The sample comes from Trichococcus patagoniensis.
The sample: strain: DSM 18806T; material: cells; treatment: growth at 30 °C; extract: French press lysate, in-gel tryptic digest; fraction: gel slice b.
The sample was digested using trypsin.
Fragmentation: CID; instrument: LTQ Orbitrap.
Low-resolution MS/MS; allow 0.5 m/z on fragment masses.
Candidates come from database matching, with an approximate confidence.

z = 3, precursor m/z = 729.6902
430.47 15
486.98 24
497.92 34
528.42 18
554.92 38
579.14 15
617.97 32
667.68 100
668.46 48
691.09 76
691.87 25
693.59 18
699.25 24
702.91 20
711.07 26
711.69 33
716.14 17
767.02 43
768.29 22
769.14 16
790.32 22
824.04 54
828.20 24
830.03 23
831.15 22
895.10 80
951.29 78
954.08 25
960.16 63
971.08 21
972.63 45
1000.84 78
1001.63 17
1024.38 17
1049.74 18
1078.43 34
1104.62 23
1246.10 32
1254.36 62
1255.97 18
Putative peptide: SVVLEDFYRPEFMPSNEK (90%)
Bonds covered: 7 of 17
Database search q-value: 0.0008
From protein: NADPH-dependent 2,4-dienoyl-CoA reductase/sulfur reductase-like enzyme (C8U37_10186, A0A2T5IR02)
Location: 355-372
Species: Trichococcus patagoniensis
Order not shown by the fragments: S1-V2, D6-F7, P10-K18
Peak assignments: 895.10: y14^2, 1000.84: y16^2, 951.29: y15^2, 1078.43: y9, 617.97: y10^2, 699.25: y11^2, 790.32: b7, 528.42: b5